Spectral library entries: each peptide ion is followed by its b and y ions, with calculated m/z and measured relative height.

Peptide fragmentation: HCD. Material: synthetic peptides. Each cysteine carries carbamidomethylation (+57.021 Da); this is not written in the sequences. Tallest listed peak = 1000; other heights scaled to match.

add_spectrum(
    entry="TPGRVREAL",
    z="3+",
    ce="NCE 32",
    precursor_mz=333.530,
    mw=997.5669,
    peak_list=[(132.102, 146, "y1+"), (203.139, 49, "y2+"), (334.204, 183, "b6++"), (372.230, 27, "y6++"), (400.741, 476, "y7++"), (449.267, 1000, "y8++"), (488.283, 29, "y4+"), (587.351, 82, "y5+")]
)

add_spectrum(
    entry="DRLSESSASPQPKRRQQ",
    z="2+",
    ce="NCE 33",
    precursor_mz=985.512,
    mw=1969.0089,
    peak_list=[(272.135, 30, "b2+"), (431.236, 63, "y3+"), (601.294, 73, "b5+"), (685.368, 43, "y12++"), (848.448, 91, "b15++"), (849.948, 44, "y15++"), (912.477, 188, "b16++"), (927.998, 1000, "y16++"), (933.427, 22, "b9+"), (1369.729, 40, "y12+")]
)

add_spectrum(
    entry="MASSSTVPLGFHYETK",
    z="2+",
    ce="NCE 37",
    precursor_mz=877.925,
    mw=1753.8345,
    peak_list=[(147.113, 73, "y1+"), (203.085, 369, "b2+"), (248.160, 181, "y2+"), (290.117, 146, "b3+"), (377.149, 52, "b4+"), (377.203, 55, "y3+"), (540.266, 230, "y4+"), (546.280, 52, "y9++"), (565.229, 48, "b6+"), (677.325, 407, "y5+"), (824.394, 94, "y6+"), (881.415, 278, "y7+"), (994.499, 108, "y8+"), (1091.552, 1000, "y9+"), (1190.620, 76, "y10+")]
)